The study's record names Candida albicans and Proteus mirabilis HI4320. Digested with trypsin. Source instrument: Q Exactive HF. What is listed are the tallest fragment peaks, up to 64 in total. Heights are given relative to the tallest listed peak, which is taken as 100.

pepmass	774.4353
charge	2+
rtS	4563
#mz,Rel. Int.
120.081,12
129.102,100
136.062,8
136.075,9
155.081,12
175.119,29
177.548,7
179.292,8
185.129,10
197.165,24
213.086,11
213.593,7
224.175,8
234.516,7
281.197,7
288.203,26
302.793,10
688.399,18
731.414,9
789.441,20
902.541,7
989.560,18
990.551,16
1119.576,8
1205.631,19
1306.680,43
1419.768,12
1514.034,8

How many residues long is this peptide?
Number of residues: 14.

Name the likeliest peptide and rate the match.
KITSESLTGLTELR
ID confidence: very high, 99%
Also possible: none

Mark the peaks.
[(175.119, "y1"), (288.203, "y2"), (688.399, "y6"), (789.441, "y7"), (902.541, "y8"), (989.560, "y9"), (1205.631, "y11"), (1306.680, "y12"), (1419.768, "y13"), (224.175, "b2-H2O")]

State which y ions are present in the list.
y1, y2, y6, y7, y8, y9, y11, y12 and y13.

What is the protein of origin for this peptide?
HN-S family DNA-binding protein (PMIP26, B1VJ65, Proteus mirabilis), residues 11 to 24.